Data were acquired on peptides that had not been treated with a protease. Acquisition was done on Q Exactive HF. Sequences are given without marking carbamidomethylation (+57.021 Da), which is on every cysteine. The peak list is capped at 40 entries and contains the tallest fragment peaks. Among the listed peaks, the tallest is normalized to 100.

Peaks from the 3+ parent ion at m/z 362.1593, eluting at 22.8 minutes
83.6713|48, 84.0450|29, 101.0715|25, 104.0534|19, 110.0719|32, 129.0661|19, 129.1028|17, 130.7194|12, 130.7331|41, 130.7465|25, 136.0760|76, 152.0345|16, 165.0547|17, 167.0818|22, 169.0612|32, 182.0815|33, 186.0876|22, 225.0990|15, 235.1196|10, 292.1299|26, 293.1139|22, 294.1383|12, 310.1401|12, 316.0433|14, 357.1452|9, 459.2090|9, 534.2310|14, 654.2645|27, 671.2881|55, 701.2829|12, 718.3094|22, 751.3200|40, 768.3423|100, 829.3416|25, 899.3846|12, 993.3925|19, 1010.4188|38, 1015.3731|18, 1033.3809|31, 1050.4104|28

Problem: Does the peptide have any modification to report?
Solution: No reportable modification.

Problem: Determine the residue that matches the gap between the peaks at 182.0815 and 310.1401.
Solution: Spacing 128.0586 -> glutamine (Q), residue mass 128.0586.

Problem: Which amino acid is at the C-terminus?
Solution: Tyrosine, i.e. Y.

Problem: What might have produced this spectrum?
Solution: GQMPHSHQY
Certainty: firm

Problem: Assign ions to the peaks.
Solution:
y1+	182.0815
y2+	310.1401
y4+	534.2310
y5+	671.2881
y6+	768.3423
y7+	899.3846
b2+	186.0876
y2-H2O+	292.1299
y2-NH3+	293.1139
y5-NH3+	654.2645
y6-NH3+	751.3200
y8-NH3+	1010.4188
b2-NH3+	169.0612
int HS	225.0990
int PH	235.1196
int PHSH	459.2090
imm(Q-NH3)	84.0450
imm(Q)	101.0715
imm(M)	104.0534
imm(H)	110.0719
imm(Y)	136.0760